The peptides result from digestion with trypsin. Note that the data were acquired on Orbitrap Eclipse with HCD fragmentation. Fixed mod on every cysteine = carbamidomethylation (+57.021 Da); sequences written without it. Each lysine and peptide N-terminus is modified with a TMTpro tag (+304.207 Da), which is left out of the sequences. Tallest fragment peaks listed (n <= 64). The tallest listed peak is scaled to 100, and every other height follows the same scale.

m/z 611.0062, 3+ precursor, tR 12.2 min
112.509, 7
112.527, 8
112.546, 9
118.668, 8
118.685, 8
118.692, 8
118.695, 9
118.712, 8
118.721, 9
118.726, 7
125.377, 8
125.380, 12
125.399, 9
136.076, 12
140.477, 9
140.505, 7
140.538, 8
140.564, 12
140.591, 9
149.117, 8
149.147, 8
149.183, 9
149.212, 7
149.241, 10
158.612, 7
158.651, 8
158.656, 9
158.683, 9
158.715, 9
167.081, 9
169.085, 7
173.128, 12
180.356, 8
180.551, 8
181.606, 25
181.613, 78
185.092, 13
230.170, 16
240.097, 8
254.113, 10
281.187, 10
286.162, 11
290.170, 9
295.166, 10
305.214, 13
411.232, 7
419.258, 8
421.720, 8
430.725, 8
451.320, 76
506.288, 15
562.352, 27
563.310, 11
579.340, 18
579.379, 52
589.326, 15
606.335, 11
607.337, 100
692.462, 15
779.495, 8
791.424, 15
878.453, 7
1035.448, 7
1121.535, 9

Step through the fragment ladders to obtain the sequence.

Neutral mass 1829.997 Da (precursor m/z 611.0062, 3+).

The y series is read from the C-terminus and starts from water plus a proton (19.018):
y1 451.320: +432.302 = K(+304.21)
y2 579.379: +128.059 = Q
y3 692.462: +113.083 = L/I
y4 779.495: +87.033 = S
Last y -> MH+ (whole peptide): 1051.51 = residues left unassigned

In the b series, reading runs from the N-terminus and begins at a proton (1.007):
b1 419.258: +418.251 = N with the terminal +304.21
b2 506.288: +87.030 = S
b3 607.337: +101.049 = T
b5 791.424: +184.087 = perhaps P + S (order unknown)
b6 878.453: +87.029 = S

b 878.453 plus y 779.495 differs from the neutral mass plus two protons by 174.06 = possibly S + S

From these steps alone: NST<gap 184.087>S<gap 174.06>SLQK. Read L as L or I.

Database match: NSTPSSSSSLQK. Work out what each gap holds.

Gap 184.087 -> PS (184.085)
Gap 174.06 -> SS (174.064)
The whole peptide comes to 1829.998 Da, against 1829.997 measured.

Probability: 99%
Fragment annotation:
607.337 b3
451.320 y1
579.379 y2
562.352 y2-NH3
579.340 a3
506.288 b2
589.326 b3-H2O
791.424 b5
692.462 y3
305.214 whole tag
1121.535 b9-H2O
779.495 y4
419.258 b1
878.453 b6